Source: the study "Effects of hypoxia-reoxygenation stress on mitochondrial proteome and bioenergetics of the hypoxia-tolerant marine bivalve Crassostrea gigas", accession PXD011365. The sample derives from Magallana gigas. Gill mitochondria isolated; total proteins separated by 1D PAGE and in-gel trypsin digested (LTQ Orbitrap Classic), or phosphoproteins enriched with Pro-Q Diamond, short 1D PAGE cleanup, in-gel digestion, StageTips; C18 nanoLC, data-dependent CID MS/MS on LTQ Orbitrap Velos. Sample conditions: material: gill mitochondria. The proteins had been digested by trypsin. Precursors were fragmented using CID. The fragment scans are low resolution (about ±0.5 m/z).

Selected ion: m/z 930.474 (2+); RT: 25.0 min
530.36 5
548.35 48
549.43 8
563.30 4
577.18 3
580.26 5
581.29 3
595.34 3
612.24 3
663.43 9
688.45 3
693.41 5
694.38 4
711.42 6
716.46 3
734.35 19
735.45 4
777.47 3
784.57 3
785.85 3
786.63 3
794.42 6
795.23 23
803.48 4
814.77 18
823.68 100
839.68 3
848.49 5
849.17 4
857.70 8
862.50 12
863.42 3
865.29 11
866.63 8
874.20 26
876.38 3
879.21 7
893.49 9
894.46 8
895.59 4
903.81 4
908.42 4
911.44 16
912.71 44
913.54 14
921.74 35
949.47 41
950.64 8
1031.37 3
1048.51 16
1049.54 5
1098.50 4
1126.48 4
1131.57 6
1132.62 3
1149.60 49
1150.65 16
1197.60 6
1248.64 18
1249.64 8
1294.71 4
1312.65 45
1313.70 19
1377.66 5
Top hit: ITGPNEVTVSKADGSQEK
Chance of being right: 99%
Calculated monoisotopic mass: 1858.9272 Da
Matched intensity: 76%
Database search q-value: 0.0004
Fragment assignments:
530.36 5 y5-H2O
548.35 48 y5
549.43 8 y5 isotope
563.30 4 unassigned
577.18 3 unassigned
580.26 5 unassigned
581.29 3 unassigned
595.34 3 b6-NH3
612.24 3 b6
663.43 9 y6
688.45 3 unassigned
693.41 5 b7-H2O
694.38 4 unassigned
711.42 6 b7
716.46 3 unassigned
734.35 19 y7
735.45 4 y7 isotope
777.47 3 unassigned
784.57 3 unassigned
785.85 3 unassigned
786.63 3 unassigned
794.42 6 b8-H2O
795.23 23 y15^2 or b8-NH3
803.48 4 unassigned
814.77 18 unassigned
823.68 100 y16^2
839.68 3 unassigned
848.49 5 unassigned
849.17 4 unassigned
857.70 8 b17^2
862.50 12 y8
863.42 3 y8 isotope
865.29 11 unassigned
866.63 8 unassigned
874.20 26 y17^2
876.38 3 unassigned
879.21 7 unassigned
893.49 9 b9-H2O
894.46 8 unassigned
895.59 4 unassigned
903.81 4 unassigned
908.42 4 unassigned
911.44 16 b9
912.71 44 unassigned
913.54 14 unassigned
921.74 35 precursor-H2O^2
949.47 41 y9
950.64 8 y9 isotope
1031.37 3 unassigned
1048.51 16 y10
1049.54 5 y10 isotope
1098.50 4 unassigned
1126.48 4 b11
1131.57 6 y11-H2O
1132.62 3 unassigned
1149.60 49 y11
1150.65 16 y11 isotope
1197.60 6 b12
1248.64 18 y12
1249.64 8 y12 isotope
1294.71 4 b13-H2O
1312.65 45 b13
1313.70 19 b13 isotope
1377.66 5 y13